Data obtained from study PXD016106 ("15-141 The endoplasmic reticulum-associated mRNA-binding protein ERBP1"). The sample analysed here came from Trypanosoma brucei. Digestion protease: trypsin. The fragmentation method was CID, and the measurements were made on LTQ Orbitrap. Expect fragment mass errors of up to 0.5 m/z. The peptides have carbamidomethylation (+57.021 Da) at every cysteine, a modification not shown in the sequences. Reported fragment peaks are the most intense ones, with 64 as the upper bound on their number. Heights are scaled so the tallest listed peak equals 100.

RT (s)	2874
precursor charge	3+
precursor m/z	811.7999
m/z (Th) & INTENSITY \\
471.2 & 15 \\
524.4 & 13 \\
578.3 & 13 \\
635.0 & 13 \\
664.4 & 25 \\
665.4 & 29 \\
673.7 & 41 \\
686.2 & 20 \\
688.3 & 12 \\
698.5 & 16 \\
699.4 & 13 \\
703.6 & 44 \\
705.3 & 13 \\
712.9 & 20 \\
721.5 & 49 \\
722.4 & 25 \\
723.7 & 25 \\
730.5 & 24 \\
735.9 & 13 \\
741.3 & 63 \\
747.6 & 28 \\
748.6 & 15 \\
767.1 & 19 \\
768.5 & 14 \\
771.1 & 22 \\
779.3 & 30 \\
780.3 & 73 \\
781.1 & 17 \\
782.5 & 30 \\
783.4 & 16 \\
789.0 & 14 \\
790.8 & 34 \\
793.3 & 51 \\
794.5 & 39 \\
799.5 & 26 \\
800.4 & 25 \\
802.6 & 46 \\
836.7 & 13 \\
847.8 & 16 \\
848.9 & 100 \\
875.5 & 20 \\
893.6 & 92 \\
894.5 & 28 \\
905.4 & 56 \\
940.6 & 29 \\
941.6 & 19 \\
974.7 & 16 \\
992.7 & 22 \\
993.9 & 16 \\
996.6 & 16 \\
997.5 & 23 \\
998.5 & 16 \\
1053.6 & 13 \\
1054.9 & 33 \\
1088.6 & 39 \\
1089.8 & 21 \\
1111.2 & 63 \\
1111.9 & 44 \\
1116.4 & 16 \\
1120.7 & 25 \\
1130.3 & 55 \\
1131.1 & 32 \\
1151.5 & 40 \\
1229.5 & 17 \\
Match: VILNNAIHVNPQGAVGLAQVLHR
Chance of being right: 99%
Also possible: nothing close
PTMs: none | Theoretical neutral mass: 2432.3764 Da | Precursor error: +0.6 ppm | Share of listed intensity explained: 55% | Cleavages seen: 16 of 22 | Protein match: Clathrin heavy chain (Tb10.70.0830, Q38B01) | Location: 518-540 | Species: Trypanosoma brucei
Assignments: [(524.4, "y4"), (836.7, "y7"), (893.6, "y8"), (992.7, "y9"), (1120.7, "y11"), (673.7, "y13++"), (730.5, "y14++"), (780.3, "y15++"), (848.9, "y16++"), (905.4, "y17++"), (940.6, "y18++"), (997.5, "y19++"), (1054.9, "y20++"), (703.6, "y20+++"), (1111.2, "y21++"), (741.3, "y21+++"), (875.5, "b8"), (1088.6, "b10"), (686.2, "b13++"), (721.5, "b14++"), (771.1, "b15++"), (799.5, "b16++"), (1130.3, "b22++"), (705.3, "y6-H2O"), (974.7, "b9 or y9-H2O"), (894.5, "y8 isotope"), (993.9, "y9 isotope")]